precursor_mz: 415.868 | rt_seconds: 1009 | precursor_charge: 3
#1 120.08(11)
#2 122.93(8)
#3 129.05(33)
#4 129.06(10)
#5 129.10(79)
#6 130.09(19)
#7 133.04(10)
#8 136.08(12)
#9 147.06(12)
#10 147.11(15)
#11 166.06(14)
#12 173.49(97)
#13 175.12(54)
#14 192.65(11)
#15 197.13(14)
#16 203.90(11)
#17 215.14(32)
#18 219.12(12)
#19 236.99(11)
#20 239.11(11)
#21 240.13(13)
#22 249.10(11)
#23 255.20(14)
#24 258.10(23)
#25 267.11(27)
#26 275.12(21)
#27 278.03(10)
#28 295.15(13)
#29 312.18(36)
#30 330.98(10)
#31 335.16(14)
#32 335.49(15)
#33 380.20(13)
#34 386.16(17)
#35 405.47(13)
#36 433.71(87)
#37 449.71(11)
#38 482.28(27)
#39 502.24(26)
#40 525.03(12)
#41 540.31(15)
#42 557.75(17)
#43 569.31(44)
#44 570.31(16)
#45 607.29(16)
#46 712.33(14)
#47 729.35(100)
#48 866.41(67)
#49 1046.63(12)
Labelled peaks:
- y1, 175.12
- y2, 312.18
- y4, 482.28
- y5, 569.31
- y6, 729.35
- y7, 866.41
- y7^2, 433.71
- y8^2, 502.24
- y8^3, 335.16
- y2-NH3, 295.15
- y9-H2O^2, 557.75
- a2, 215.14
- internal EH-CO, 239.11
- internal EH-H2O, 249.10
- internal EH, 267.11
- internal HH, 275.12
- immonium C(cam), 133.04
- y8^3+i, 335.49
First choice: IEHHC[Carbamidomethyl]SGLHR
Confidence: 0.99
Lower-ranked matches: none found
Mods: carbamidomethylation on C5 | Elemental formula: C51H80N20O15S | Backbone bonds with an ion: 7 of 9 | Species: Mus musculus | Measured neutral mass: 1244.582 Da

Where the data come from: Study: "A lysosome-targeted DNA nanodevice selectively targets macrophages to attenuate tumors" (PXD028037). The sample originates from Mus musculus. The peptides come from proteins digested with trypsin. Recorded with HCD fragmentation (instrument: Orbitrap Fusion Lumos).